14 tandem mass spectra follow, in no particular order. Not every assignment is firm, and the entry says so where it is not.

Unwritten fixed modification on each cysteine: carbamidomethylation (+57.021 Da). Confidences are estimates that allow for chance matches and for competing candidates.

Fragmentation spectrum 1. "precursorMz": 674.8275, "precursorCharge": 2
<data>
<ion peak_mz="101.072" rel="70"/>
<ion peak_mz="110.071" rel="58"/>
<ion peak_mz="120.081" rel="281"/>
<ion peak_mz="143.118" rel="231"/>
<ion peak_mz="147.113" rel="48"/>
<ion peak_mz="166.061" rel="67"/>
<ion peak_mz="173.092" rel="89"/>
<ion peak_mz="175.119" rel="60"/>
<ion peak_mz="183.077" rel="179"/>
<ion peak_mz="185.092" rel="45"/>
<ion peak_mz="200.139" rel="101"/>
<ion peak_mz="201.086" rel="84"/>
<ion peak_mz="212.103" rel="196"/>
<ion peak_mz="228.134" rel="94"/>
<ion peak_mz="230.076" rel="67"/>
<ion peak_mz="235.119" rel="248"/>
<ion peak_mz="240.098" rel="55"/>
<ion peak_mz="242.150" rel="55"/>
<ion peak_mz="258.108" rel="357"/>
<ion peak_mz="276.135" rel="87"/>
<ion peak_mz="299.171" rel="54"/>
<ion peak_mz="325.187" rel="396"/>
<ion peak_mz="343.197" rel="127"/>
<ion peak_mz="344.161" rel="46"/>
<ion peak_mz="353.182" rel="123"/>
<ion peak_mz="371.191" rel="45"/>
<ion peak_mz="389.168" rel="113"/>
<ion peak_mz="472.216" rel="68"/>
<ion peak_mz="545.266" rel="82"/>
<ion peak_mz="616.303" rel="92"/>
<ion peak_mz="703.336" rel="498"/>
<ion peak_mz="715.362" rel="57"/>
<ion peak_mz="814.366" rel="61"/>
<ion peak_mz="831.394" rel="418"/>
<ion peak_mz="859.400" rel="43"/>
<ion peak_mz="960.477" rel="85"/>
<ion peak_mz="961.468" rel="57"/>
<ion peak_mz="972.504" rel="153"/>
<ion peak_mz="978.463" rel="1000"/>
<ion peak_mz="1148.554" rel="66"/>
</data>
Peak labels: -
What it could be: unidentified
Neutral mass: 1347.640 Da

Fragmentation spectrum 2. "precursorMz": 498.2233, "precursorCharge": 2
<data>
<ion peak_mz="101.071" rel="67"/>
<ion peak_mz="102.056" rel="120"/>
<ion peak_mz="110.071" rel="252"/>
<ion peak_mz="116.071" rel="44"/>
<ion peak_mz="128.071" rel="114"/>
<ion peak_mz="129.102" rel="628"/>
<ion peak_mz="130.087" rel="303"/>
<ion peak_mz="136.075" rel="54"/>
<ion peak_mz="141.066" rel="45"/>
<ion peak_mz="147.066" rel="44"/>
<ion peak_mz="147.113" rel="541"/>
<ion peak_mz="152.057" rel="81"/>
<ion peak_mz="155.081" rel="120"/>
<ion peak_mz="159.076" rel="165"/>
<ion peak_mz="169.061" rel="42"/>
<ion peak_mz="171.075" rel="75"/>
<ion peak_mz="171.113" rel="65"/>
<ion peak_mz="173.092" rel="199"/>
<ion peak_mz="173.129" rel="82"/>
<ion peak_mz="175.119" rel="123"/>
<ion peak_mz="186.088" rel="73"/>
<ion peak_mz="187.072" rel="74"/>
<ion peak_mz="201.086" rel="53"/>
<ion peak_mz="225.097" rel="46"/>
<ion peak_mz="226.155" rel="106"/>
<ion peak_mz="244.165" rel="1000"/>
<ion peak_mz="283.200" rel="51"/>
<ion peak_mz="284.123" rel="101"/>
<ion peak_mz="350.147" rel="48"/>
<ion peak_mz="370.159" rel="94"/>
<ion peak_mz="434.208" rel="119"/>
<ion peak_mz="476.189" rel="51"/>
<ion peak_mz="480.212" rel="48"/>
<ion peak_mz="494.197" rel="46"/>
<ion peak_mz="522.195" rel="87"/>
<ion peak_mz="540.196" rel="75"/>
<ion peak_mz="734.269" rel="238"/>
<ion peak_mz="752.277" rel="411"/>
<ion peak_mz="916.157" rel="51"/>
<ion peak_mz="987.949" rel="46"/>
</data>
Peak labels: 147.113 [y1]; 244.165 [y2]; 187.072 [b2]; 540.196 [b5]; 752.277 [b7]; 129.102 [y1-H2O]; 130.087 [y1-NH3]; 226.155 [y2-H2O]; 169.061 [b2-H2O]; 522.195 [b5-H2O]; 734.269 [b7-H2O]; 102.056 [a1]; 159.076 [a2]; 225.097 [int. SH]; 350.147 [int. HPD]; 110.071 [immonium H]
What it could be: {"EGESHPDPK": "65%"}
Neutral mass: 994.432 Da

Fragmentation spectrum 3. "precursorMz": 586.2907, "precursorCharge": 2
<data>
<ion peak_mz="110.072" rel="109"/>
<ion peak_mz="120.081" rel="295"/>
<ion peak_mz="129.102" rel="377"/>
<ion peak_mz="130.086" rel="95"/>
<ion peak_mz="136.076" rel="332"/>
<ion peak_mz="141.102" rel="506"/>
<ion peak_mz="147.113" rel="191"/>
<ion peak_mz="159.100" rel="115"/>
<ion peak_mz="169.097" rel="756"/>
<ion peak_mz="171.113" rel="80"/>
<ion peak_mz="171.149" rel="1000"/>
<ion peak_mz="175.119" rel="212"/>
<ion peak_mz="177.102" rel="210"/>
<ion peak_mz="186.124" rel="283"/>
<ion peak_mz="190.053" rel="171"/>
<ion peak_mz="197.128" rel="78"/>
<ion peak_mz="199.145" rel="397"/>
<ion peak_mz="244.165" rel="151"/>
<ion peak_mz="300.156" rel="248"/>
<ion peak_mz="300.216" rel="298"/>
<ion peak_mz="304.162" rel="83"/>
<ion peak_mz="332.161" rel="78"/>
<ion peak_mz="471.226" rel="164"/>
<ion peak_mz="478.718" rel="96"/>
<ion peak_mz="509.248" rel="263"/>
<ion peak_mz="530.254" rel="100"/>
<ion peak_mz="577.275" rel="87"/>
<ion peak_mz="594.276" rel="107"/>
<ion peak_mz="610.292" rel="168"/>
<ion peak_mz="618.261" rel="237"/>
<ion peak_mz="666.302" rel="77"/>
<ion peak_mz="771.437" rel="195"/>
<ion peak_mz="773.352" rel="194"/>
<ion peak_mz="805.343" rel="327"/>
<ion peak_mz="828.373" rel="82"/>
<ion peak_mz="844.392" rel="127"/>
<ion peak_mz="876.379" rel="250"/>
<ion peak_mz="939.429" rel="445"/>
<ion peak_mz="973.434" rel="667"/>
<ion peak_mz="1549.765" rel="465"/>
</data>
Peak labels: 147.113 [y1]; 773.352 [y7]; 844.392 [y8]; 973.434 [y9]; 199.145 [b2]; 129.102 [y1-H2O]; 130.086 [y1-NH3]; 171.149 [a2]; 300.156 [int. VEA]; 136.076 [immonium Y]
What it could be: {"VVEATAYGM[Oxidation]SK": "60%"}
Neutral mass: 1170.567 Da

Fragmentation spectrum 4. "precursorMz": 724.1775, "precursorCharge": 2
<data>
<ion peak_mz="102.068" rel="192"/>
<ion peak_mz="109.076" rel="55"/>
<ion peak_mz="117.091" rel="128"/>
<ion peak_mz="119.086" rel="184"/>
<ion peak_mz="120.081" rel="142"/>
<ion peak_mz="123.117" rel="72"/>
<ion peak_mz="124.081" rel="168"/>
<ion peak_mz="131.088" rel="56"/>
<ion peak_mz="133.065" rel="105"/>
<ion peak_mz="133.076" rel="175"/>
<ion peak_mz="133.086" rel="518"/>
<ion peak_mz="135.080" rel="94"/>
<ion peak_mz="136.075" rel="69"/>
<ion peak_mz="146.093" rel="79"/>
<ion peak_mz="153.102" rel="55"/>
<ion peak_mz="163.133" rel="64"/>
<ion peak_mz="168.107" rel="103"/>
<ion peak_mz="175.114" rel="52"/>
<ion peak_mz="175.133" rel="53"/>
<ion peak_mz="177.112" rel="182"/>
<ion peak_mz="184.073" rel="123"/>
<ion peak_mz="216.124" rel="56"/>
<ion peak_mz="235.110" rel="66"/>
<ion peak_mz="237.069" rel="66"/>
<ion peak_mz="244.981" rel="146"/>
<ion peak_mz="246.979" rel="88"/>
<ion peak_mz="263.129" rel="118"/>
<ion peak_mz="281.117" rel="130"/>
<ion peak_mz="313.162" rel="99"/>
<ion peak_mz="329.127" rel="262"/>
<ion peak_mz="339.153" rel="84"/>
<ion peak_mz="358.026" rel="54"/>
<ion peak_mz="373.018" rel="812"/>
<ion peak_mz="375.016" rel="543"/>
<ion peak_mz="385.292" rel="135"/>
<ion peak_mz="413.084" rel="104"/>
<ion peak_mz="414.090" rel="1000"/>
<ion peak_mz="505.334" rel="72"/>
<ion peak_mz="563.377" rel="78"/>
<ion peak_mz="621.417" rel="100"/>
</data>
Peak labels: -
What it could be: unknown
Neutral mass: 1446.340 Da

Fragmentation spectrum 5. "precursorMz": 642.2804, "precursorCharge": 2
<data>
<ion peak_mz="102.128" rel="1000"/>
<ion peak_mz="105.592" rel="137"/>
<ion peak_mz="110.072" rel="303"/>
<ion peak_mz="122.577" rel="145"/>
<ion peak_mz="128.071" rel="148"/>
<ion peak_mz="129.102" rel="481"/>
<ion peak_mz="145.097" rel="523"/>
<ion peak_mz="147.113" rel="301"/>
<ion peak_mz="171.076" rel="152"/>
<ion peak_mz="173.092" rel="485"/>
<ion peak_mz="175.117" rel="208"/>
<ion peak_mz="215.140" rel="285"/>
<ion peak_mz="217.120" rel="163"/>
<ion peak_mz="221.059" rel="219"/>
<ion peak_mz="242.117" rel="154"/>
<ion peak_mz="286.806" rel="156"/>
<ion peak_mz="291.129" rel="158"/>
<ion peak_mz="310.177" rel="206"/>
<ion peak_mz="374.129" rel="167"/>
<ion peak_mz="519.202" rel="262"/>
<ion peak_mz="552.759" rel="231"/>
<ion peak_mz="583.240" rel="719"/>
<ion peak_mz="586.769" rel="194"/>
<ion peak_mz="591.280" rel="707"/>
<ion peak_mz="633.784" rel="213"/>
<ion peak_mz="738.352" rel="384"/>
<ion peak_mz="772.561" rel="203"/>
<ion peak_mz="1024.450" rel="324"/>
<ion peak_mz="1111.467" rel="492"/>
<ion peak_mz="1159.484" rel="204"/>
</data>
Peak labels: 175.117 [y1]; 591.280 [y7]; 738.352 [y8]; 1024.450 [y12]; 1111.467 [y13]; 173.092 [b2]; 583.240 [y14-NH3++]; 242.117 [b3-H2O]; 145.097 [a2]
What it could be: {"TASGGGDFGGAGSSR": "75%"}
Neutral mass: 1282.546 Da

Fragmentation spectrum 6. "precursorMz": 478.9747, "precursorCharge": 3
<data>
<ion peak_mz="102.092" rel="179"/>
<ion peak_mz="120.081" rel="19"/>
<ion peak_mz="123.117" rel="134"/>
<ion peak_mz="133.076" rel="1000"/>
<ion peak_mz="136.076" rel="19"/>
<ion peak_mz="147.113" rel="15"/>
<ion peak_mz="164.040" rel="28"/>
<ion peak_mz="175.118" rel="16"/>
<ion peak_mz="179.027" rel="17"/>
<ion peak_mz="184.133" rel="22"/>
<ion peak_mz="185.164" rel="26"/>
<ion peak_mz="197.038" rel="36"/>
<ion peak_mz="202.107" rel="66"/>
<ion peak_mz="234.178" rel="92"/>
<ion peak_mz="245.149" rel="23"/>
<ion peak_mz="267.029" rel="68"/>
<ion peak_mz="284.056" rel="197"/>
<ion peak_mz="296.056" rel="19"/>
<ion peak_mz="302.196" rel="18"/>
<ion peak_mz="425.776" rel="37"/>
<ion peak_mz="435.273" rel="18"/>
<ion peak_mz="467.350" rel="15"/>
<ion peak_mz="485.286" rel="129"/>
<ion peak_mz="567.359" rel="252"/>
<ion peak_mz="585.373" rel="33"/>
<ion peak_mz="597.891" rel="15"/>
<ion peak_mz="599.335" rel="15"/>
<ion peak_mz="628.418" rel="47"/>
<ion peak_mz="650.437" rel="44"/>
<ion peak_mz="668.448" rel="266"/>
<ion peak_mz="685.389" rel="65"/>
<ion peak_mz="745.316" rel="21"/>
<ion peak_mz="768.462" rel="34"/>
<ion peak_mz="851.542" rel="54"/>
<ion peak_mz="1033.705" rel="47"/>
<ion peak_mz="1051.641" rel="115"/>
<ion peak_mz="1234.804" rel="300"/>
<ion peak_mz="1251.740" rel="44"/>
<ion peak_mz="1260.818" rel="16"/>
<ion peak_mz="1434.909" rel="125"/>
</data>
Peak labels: -
What it could be: not identified
Neutral mass: 1433.902 Da

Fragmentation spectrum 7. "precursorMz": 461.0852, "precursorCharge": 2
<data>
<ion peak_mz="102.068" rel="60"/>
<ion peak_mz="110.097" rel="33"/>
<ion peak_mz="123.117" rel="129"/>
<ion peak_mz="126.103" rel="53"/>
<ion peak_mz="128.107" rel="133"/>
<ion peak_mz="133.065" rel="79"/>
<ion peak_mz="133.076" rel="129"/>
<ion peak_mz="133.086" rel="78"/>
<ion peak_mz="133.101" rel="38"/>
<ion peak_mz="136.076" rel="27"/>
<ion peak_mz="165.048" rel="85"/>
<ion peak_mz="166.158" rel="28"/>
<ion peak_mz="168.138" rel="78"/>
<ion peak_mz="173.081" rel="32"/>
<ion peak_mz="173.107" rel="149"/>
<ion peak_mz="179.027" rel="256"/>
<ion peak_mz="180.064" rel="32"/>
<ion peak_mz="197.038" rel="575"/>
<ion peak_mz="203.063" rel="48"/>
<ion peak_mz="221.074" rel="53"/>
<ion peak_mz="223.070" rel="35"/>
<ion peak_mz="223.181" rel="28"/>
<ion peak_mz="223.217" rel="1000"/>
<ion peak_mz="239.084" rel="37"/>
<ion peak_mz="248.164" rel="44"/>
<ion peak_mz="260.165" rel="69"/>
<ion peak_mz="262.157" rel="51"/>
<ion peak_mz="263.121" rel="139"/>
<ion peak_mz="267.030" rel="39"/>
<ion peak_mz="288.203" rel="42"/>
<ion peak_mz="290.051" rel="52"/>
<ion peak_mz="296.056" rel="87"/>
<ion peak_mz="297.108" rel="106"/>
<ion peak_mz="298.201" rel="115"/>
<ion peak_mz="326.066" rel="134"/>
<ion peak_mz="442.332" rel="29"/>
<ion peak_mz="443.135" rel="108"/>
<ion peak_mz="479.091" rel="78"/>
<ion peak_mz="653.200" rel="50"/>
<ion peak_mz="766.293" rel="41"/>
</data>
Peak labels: -
What it could be: not identified
Neutral mass: 920.156 Da

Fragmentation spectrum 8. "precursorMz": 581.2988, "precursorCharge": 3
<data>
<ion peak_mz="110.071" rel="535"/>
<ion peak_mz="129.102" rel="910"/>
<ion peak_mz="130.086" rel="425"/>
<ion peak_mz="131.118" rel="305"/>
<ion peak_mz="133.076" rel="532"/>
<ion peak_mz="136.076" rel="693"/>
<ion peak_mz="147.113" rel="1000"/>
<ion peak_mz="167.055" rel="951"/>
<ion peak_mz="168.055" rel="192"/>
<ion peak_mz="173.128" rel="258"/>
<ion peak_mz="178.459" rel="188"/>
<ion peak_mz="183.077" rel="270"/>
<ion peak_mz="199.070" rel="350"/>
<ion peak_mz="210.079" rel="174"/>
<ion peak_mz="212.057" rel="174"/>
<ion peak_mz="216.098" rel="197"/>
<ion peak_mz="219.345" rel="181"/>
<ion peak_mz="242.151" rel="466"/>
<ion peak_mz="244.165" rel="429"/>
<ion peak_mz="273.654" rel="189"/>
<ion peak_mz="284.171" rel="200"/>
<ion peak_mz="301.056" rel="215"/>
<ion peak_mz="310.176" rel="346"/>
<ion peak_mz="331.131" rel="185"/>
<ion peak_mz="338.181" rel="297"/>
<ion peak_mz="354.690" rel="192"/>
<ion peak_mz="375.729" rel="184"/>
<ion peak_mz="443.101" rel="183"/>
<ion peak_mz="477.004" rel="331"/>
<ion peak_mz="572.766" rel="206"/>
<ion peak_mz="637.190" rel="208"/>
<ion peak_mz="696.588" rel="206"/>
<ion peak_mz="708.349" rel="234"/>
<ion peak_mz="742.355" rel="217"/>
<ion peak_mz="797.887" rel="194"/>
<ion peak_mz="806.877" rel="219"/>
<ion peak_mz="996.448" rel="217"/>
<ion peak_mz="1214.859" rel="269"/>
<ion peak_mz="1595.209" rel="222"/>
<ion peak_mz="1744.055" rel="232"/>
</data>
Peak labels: -
What it could be: no confident match
Neutral mass: 1740.875 Da

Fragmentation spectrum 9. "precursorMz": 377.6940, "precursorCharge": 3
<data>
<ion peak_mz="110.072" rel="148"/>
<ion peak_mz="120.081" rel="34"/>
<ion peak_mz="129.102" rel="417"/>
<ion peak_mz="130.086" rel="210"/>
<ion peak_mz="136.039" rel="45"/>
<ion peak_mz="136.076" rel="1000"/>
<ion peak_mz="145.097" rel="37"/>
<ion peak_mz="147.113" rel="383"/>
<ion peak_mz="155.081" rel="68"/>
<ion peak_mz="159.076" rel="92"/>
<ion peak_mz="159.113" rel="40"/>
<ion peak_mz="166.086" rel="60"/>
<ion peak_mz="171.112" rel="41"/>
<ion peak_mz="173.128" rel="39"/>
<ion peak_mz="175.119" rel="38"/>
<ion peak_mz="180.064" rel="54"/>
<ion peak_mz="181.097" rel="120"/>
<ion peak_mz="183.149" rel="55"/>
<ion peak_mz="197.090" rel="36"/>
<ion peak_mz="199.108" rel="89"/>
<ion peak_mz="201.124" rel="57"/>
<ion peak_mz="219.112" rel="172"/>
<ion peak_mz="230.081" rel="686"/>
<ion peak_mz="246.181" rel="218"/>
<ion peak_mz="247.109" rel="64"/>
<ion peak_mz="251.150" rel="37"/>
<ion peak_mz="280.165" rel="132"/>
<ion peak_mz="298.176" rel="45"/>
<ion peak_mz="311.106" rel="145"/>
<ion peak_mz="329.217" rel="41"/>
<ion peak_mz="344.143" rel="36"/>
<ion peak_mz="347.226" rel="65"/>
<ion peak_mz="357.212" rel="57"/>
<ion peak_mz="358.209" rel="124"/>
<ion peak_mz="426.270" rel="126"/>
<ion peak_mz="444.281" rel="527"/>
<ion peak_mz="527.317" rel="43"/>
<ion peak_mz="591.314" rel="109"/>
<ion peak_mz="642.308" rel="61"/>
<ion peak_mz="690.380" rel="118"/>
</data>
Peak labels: -
What it could be: none found
Neutral mass: 1130.060 Da

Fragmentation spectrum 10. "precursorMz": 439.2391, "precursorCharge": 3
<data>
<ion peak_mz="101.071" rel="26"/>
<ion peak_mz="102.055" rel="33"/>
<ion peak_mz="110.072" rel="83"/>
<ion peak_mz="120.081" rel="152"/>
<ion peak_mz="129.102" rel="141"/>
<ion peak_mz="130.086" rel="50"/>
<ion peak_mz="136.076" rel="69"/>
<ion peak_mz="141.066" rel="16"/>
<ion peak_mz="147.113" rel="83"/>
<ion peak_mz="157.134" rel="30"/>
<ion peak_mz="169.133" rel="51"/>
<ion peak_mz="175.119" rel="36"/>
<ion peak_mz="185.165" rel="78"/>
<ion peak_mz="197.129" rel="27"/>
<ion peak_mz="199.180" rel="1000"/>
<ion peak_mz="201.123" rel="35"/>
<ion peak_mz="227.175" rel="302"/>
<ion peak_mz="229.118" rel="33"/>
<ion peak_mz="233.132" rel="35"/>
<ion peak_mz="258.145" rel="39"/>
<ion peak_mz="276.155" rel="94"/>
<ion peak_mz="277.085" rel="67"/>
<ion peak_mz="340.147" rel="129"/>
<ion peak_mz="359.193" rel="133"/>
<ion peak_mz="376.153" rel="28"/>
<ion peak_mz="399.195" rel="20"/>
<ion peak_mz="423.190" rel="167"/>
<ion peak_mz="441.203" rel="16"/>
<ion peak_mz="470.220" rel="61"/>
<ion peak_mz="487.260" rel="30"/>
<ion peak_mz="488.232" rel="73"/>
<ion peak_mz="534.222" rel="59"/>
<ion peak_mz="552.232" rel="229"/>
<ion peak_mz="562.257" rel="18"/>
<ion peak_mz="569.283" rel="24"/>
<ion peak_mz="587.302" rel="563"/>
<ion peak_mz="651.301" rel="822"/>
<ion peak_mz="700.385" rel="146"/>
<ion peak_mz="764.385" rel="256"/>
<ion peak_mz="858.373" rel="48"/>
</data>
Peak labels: -
What it could be: no peptide assigned
Neutral mass: 1314.695 Da

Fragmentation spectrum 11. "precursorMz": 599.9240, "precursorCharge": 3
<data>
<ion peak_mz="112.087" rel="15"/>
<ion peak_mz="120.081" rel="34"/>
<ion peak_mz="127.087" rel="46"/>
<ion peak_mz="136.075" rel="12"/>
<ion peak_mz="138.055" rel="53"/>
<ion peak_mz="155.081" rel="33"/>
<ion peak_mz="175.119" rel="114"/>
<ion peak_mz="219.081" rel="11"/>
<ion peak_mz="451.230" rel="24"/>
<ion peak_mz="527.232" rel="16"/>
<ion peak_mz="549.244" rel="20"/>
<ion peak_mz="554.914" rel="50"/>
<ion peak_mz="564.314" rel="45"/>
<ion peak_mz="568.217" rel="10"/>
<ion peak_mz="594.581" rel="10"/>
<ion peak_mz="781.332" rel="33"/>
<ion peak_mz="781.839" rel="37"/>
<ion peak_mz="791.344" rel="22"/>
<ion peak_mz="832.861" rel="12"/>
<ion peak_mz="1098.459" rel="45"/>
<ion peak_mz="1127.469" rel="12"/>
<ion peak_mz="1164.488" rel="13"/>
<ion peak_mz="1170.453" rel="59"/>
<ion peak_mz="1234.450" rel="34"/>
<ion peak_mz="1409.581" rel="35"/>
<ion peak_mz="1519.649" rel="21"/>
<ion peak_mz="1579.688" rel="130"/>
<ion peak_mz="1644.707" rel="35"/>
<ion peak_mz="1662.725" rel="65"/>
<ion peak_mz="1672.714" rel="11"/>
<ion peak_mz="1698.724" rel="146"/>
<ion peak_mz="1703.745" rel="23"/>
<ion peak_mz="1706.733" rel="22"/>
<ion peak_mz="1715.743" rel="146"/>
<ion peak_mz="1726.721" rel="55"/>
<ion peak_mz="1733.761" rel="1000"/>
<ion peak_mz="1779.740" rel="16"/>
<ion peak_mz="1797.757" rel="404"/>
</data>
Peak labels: 175.119 [y1]; 527.232 [y8++]; 1579.688 [y12]; 1726.721 [y13]; 219.081 [b2]; 781.839 [y12-NH3++]; 1662.725 [y13-CH4SO]; 155.081 [b2-CH4SO]; 1797.757 [parent]; 112.087 [immonium R-NH3]; 136.075 [immonium Y]
What it could be: {"AM[Oxidation]LSYYCNTVM[Oxidation]EQR": "30%"}
Neutral mass: 1796.750 Da

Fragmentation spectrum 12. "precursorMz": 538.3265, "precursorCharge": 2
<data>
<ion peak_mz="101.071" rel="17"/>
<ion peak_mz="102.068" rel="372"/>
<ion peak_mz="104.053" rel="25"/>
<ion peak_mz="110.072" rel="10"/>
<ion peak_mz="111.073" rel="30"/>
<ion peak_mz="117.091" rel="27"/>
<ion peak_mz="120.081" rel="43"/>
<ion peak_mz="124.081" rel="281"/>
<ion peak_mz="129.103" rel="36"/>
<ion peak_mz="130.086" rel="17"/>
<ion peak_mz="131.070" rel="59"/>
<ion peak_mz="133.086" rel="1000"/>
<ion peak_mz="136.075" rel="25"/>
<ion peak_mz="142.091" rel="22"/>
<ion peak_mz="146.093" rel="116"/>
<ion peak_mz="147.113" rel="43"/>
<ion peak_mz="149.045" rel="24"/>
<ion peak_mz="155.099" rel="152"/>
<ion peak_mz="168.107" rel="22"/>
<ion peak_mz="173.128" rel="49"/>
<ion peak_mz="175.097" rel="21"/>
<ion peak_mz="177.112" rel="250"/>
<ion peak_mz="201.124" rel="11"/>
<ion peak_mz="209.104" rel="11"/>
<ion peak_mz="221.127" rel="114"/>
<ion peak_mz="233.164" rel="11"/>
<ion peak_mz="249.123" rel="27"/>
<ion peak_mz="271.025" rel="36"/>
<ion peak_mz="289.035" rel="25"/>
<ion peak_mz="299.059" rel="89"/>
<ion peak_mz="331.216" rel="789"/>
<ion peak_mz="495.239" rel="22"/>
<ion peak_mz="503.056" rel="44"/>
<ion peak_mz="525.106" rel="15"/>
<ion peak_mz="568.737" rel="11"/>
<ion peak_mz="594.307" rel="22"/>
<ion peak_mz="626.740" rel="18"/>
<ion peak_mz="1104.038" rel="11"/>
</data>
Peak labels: -
What it could be: not identified
Neutral mass: 1074.638 Da

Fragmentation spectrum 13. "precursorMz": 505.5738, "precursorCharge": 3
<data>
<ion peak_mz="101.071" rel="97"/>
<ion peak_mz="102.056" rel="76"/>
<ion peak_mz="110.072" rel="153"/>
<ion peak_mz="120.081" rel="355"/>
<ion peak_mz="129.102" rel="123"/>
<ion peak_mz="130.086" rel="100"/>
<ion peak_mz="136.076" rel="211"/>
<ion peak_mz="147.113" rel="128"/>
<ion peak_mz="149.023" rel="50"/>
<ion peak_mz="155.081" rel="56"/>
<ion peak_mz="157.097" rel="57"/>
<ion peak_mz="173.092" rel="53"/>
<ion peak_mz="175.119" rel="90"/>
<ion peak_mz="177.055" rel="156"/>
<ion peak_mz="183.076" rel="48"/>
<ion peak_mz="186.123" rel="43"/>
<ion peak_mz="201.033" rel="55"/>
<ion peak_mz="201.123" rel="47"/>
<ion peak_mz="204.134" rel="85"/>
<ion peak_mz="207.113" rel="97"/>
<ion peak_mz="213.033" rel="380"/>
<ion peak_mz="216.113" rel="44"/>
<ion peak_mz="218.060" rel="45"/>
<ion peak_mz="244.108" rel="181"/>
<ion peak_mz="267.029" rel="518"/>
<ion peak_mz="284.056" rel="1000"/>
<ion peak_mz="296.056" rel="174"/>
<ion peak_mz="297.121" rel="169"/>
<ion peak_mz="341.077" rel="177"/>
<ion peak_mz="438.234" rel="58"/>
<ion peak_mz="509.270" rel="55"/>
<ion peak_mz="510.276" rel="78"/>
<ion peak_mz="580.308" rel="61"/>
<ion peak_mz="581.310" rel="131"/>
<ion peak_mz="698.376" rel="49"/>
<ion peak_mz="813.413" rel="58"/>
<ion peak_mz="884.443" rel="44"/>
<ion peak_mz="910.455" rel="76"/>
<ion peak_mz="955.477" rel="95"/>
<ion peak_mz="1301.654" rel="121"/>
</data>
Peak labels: 147.113 [y1]; 698.376 [y6]; 813.413 [y7]; 884.443 [y8]; 955.477 [y9]; 218.060 [b2]; 129.102 [y1-H2O]; 130.086 [y1-NH3]; 102.056 [immonium E]; 110.072 [immonium H]
What it could be: {"GCGWVAADSVEHVK": "90%"}
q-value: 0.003; Neutral mass: 1513.700 Da

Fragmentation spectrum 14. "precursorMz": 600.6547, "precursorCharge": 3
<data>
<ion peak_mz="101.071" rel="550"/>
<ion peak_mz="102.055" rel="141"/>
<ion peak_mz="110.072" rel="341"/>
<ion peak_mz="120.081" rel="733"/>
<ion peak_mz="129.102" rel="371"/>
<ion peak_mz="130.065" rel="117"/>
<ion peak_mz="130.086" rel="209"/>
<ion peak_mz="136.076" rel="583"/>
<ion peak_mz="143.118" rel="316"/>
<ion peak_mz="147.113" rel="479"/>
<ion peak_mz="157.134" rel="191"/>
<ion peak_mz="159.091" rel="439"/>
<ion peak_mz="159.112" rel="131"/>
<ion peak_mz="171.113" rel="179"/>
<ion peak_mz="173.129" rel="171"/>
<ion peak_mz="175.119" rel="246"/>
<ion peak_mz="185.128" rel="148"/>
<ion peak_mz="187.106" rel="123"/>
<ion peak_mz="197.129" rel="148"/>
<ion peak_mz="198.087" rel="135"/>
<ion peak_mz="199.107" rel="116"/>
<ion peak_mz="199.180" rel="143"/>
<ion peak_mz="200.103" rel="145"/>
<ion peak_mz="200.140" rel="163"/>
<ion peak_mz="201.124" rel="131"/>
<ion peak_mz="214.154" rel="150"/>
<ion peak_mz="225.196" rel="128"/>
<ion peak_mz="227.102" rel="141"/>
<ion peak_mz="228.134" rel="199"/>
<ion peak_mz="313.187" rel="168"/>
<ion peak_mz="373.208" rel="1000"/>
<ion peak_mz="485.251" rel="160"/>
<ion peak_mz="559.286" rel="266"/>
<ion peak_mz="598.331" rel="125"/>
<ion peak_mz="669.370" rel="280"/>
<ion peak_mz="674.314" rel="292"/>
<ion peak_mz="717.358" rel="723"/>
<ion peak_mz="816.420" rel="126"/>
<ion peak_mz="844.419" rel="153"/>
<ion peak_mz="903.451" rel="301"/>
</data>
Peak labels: -
What it could be: unassigned
Neutral mass: 1798.942 Da

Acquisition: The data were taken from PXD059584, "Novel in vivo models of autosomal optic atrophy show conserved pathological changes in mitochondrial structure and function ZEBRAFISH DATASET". Sampled organism(s): Danio rerio. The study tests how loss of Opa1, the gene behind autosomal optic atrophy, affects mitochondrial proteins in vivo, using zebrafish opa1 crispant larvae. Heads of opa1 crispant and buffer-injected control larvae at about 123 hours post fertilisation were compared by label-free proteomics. 25 larval heads lysed in LYSE buffer with beads and sonication; iST kit (PreOmics) digestion; C18 nano-LC (Ultimate 3000 RSLCnano) on Q Exactive, HCD; MaxQuant label-free quantification. The protease here was trypsin. Instrument: Q Exactive. These are deconvoluted peaks, so an ion of higher charge, the precursor included, can appear at its 1+ m/z.